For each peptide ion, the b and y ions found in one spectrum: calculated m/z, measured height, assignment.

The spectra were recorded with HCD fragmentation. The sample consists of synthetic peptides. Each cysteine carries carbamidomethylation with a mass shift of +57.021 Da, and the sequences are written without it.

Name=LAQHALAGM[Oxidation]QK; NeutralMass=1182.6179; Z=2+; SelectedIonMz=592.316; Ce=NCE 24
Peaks
313.1870(405) <b3>
436.2263(999) <y8++>
450.2459(308) <b4>
479.2282(461) <y4>
500.2556(853) <y9++>
521.2831(589) <b5>
535.7742(683) <y10++>
550.2654(472) <y5>
634.3671(576) <b6>
663.3494(764) <y6>
734.3865(890) <y7>
871.4454(590) <y8>
999.5040(198) <y9>
//

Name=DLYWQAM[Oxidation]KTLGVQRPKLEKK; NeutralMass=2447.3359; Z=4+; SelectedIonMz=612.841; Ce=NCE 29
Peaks
147.1128(543) <y1>
229.1183(313) <b2>
275.2078(130) <y2>
392.1816(73) <b3>
581.6818(69) <y15+++>
591.8695(273) <y10++>
624.3680(153) <y16+++>
648.4115(102) <y11++>
682.3715(106) <b17+++>
686.3945(602) <y17+++>
698.9354(86) <y12++>
725.3857(54) <b18+++>
740.7489(999) <y18+++>
872.0191(105) <y15++>
936.0484(106) <y16++>
//

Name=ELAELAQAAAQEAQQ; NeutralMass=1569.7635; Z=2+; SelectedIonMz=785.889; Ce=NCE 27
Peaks
147.0764(999) <y1>
243.1339(175) <b2>
275.1350(595) <y2>
314.1711(291) <b3>
346.1721(254) <y3>
443.2137(291) <b4>
475.2147(187) <y4>
556.2977(254) <b5>
603.2733(233) <y5>
627.3348(324) <b6>
674.3104(269) <y6>
745.3475(158) <y7>
755.3934(288) <b7>
816.3846(169) <y8>
826.4305(441) <b8>
897.4677(396) <b9>
944.4432(114) <y9>
968.5048(253) <b10>
1015.4803(95) <y10>
1096.5634(124) <b11>
1128.5643(32) <y11>
1225.6060(181) <b12>
1257.6069(20) <y12>
1296.6431(110) <b13>
1424.7015(49) <b14>
//

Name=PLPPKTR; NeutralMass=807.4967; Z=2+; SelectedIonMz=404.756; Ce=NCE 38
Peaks
175.1190(56) <y1>
211.1441(93) <b2>
299.6872(82) <y5++>
501.3144(116) <y4>
598.3671(999) <y5>
711.4512(67) <y6>
//

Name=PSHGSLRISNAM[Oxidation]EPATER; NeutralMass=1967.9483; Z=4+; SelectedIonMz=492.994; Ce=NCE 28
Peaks
175.1190(45) <y1>
185.0921(18) <b2>
203.1082(3) <y3++>
238.6268(2) <y4++>
287.1532(460) <y5++>
304.1616(18) <y2>
322.1510(17) <b3>
350.5211(24) <b10+++>
351.6745(2) <y6++>
368.1985(10) <b7++>
374.2001(80) <b11+++>
379.1725(4) <b4>
405.2092(168) <y3>
423.2119(57) <b12+++>
424.7405(7) <b8++>
425.1922(14) <y7++>
466.2261(41) <b13+++>
476.2463(199) <y4>
498.5770(5) <b14+++>
525.2780(323) <b10++>
560.7965(999) <b11++>
573.2991(921) <y5>
579.2885(6) <b6>
595.6285(7) <y16+++>
624.6391(6) <y17+++>
634.3142(320) <b12++>
698.8355(184) <b13++>
702.3417(118) <y6>
735.3896(4) <b7>
782.8805(4) <b15++>
848.4737(3) <b8>
849.3771(3) <y7>
1049.5487(4) <b10>
1120.5858(3) <b11>
//